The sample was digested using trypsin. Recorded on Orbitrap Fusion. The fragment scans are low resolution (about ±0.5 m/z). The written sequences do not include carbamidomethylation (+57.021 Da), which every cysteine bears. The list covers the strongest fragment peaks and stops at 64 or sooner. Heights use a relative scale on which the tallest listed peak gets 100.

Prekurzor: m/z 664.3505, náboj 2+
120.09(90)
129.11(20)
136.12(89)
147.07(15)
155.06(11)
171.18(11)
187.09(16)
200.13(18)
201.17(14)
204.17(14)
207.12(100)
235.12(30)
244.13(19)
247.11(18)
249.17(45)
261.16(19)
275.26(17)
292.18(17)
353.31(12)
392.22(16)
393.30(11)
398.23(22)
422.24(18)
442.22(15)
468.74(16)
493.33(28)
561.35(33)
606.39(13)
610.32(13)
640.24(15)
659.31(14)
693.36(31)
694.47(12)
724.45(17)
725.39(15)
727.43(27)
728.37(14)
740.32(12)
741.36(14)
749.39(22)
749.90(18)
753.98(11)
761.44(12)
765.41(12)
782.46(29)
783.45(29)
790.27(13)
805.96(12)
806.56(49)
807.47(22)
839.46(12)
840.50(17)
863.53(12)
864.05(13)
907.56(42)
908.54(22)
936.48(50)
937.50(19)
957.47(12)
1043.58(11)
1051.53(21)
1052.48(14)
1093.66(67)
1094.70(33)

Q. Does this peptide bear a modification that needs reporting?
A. None.

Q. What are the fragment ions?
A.
m/z 120.09: immonium F
m/z 129.11: y(1)-H2O+
m/z 136.12: immonium Y
m/z 147.07: y(1)+
m/z 204.17: y(2)+
m/z 207.12: a(2)+
m/z 235.12: b(2)+
m/z 275.26: y(3)+
m/z 292.18: b(3)+
m/z 422.24: y(4)+
m/z 493.33: y(5)+
m/z 606.39: y(6)+
m/z 693.36: y(7)+
m/z 694.47: y(7)+ 13C
m/z 806.56: y(8)+
m/z 807.47: y(8)+ 13C
m/z 907.56: y(9)+
m/z 908.54: y(9)+ 13C
m/z 1093.66: y(11)+
m/z 1094.70: y(11)+ 13C

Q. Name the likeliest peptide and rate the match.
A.
1) AYGETLSIAFAGK [99%]

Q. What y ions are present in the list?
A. y1, y2, y3, y4, y5, y6, y7, y8, y9 and y11.

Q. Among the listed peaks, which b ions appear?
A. b2 and b3.